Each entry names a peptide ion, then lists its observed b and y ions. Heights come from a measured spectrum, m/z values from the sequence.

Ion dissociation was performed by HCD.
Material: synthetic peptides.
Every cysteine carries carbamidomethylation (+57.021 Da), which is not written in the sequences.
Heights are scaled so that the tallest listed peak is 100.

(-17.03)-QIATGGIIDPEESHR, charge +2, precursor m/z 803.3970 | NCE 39
175.119 22 y_1
225.123 2 b_2
296.160 7 b_3
312.178 4 y_2
397.208 9 b_4
399.210 12 y_3
454.230 8 b_5
511.251 18 b_6
528.253 11 y_4
657.295 3 y_5
754.348 100 y_6
869.375 12 y_7
982.459 11 y_8
1095.543 2 y_9
1152.564 3 y_10
1209.586 4 y_11

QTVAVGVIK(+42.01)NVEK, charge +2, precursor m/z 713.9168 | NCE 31
147.113 3 y_1
230.114 18 b_2
276.155 5 y_2
329.182 10 b_3
375.224 4 y_3
400.219 15 b_4
489.267 17 y_4
499.287 2 b_5
556.309 1 b_6
659.372 22 y_5
772.456 30 y_6
871.525 12 y_7
928.546 100 y_8
1027.615 35 y_9
1098.652 38 y_10
1197.720 20 y_11
1298.768 3 y_12

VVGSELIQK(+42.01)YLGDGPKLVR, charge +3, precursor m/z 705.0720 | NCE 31
175.119 16 y_1
199.144 48 b_2
256.166 10 b_3
274.187 10 y_2
335.224 12 y_6++
343.198 3 b_4
387.271 10 y_3
421.248 11 y_8++
477.790 8 y_9++
559.322 15 y_10++
585.324 5 b_6
612.419 8 y_5
644.375 23 y_11++
669.441 84 y_6
698.408 1 b_7
708.404 47 y_12++
764.946 47 y_13++
784.468 11 y_7
821.488 26 y_14++
841.489 64 y_8
886.009 14 y_15++
920.514 1 b_17++
929.525 11 y_16++
954.573 42 y_9
958.036 100 y_17++
1007.570 12 y_18++
1117.636 50 y_10
1287.742 29 y_11
1415.801 28 y_12
1528.885 5 y_13

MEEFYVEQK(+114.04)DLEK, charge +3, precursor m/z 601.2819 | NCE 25
147.113 20 y_1
261.090 73 b_2
276.155 12 y_2
373.706 4 y_5++
389.239 13 y_3
390.133 26 b_3
437.735 12 y_6++
502.256 17 y_7++
504.266 28 y_4
537.201 18 b_4
551.791 19 y_8++
633.322 37 y_9++
700.265 33 b_5
706.856 46 y_10++
746.404 40 y_5
771.378 100 y_11++
799.333 18 b_6
828.367 1 b_12++
835.899 89 y_12++
874.463 43 y_6
928.376 4 b_7
1003.505 63 y_7
1056.434 2 b_8
1102.574 26 y_8
1265.637 12 y_9
1412.706 2 y_10

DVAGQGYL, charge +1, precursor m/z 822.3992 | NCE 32
132.102 8 y_1
215.103 100 b_2
286.140 66 b_3
295.165 20 y_2
343.161 36 b_4
352.187 10 y_3
471.220 8 b_5
480.245 10 y_4
528.241 42 b_6
608.304 6 y_6
691.305 7 b_7

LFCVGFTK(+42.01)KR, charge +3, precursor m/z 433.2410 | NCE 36
175.119 17 y_1
261.160 3 b_2
287.687 4 y_4++
303.214 7 y_2
361.221 4 y_5++
389.732 12 y_6++
421.190 1 b_3
439.266 7 y_7++
473.319 10 y_3
519.282 6 y_8++
574.367 29 y_4
721.436 14 y_5
778.457 100 y_6
877.525 30 y_7
1037.556 4 y_8

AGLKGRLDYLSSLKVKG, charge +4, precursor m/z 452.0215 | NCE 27
129.066 10 b_2
204.134 22 y_2
211.143 2 y_6+++
216.152 7 y_4++
242.150 6 b_3
272.694 13 y_5++
292.187 6 b_6++
303.203 28 y_3
316.211 11 y_6++
359.727 16 y_7++
370.245 2 b_4
406.243 59 b_8++
416.269 7 y_8++
431.298 59 y_4
460.273 2 y_12+++
479.280 47 y_13+++
487.775 100 b_9++
497.800 13 y_9++
521.979 78 y_14+++
534.651 10 b_15+++
544.317 48 b_10++
544.382 8 y_5
555.314 4 y_10++
559.673 29 y_15+++
577.349 11 b_16+++
578.681 48 y_16+++
587.833 27 b_11++
611.856 2 y_11++
631.349 29 b_12++
687.891 6 b_13++
718.446 35 y_7
751.938 2 b_14++
782.464 2 y_14++
801.472 2 b_15++
811.478 2 b_8
831.530 2 y_8
974.542 2 b_9
1087.626 1 b_10
1261.690 1 b_12

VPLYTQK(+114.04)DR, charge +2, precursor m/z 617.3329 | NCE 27
175.119 3 y_1
197.128 13 b_2
290.146 2 y_2
310.213 7 b_3
462.730 2 y_6++
473.276 4 b_4
519.272 4 y_7++
532.284 5 y_3
567.799 100 y_8++
574.324 1 b_5
660.342 8 y_4
761.390 29 y_5
924.453 39 y_6
1037.537 27 y_7
1059.547 1 b_8
1134.590 8 y_8

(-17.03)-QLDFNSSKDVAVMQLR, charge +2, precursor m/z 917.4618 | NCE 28
175.119 40 y_1
225.123 5 b_2
288.203 13 y_2
340.150 17 b_3
416.262 22 y_3
487.219 20 b_4
547.302 70 y_4
573.819 6 y_10++
601.262 18 b_5
617.335 29 y_11++
644.314 14 b_12++
646.370 41 y_5
674.356 41 y_12++
688.294 33 b_6
717.408 90 y_6
747.890 76 y_13++
805.404 30 y_14++
816.476 65 y_7
931.503 100 y_8
1018.448 35 b_9
1059.598 41 y_9
1117.516 22 b_10
1146.630 47 y_10
1188.553 10 b_11
1233.662 46 y_11
1287.622 12 b_12
1347.705 21 y_12

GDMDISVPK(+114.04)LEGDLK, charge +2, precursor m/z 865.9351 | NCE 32
147.113 3 y_1
173.056 3 b_2
260.197 8 y_2
304.096 5 b_3
419.123 28 b_4
432.245 5 y_4
507.285 11 y_8++
532.207 5 b_5
556.819 2 y_9++
561.288 8 y_5
619.239 3 b_6
674.372 13 y_6
718.308 1 b_7
916.510 5 y_7
1013.563 100 y_8
1112.631 13 y_9
1199.663 30 y_10
1312.747 5 y_11
1427.774 2 y_12

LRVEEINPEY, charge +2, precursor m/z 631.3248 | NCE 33
182.081 9 y_1
270.192 2 b_2
311.124 2 y_2
370.719 1 b_6++
408.177 25 y_3
427.740 4 b_7++
476.267 4 b_8++
498.303 5 b_4
522.219 1 y_4
627.346 29 b_5
740.430 20 b_6
854.473 100 b_7
1080.568 8 b_9

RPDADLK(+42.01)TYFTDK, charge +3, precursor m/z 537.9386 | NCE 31
147.113 14 y_1
254.161 7 b_2
262.140 18 y_2
337.163 2 y_5++
363.187 32 y_3
369.188 11 b_3
419.725 8 b_7++
440.225 8 b_4
470.248 11 b_8++
472.740 8 y_7++
510.256 50 y_4
529.282 8 y_8++
555.252 89 b_5
668.336 35 b_6
673.319 40 y_5
774.367 100 y_6
838.442 19 b_7
939.489 6 b_8
944.472 15 y_7

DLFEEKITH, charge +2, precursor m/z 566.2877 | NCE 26
156.077 43 y_1
229.118 37 b_2
257.124 13 y_2
370.208 7 y_3
376.187 10 b_3
452.232 100 y_7++
498.303 10 y_4
505.229 3 b_4
508.774 20 y_8++
627.346 13 y_5
756.389 20 y_6
875.451 3 b_7
903.457 23 y_7
976.499 10 b_8